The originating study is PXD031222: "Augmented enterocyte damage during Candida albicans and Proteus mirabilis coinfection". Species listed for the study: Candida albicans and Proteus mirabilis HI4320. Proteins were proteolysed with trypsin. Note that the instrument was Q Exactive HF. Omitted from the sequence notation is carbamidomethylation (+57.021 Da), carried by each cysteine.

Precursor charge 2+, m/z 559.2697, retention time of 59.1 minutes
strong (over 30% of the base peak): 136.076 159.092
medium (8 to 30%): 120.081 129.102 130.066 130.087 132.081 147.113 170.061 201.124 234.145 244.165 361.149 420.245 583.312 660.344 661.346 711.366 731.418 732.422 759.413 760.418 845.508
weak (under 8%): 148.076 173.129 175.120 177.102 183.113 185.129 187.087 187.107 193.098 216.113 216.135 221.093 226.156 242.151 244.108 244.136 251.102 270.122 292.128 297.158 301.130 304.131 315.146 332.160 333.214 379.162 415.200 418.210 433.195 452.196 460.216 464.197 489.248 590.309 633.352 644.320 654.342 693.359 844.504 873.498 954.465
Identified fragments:
* 129.102 = y1-H2O
* 130.087 = y1-NH3
* 136.076 = imm Y
* 147.113 = y1
* 159.092 = imm W
* 187.107 = internal-SV
* 193.098 = a2
* 216.113 = internal-GW-CO
* 216.135 = y2-H2O
* 221.093 = b2
* 234.145 = y2
* 244.108 = internal-GW
* 251.102 = internal-YS
* 292.128 = internal-GAY
* 301.130 = internal-GWG
* 315.146 = internal-WGA
* 333.214 = y3
* 379.162 = internal-GAYS
* 420.245 = y4
* 464.197 = b4
* 583.312 = y5
* 654.342 = y6
* 693.359 = y7-H2O
* 711.366 = y7
* 954.465 = y9
Assignment: YGWGAYSVSK (prob. 0.99)
Modifications: none
Theoretical neutral mass: 1116.5240 Da
Matched intensity: 57%
Backbone bonds with an ion: 9 of 9
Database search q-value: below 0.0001
Measured neutral mass: 1116.525 Da
Order not fixed by the main ion series: none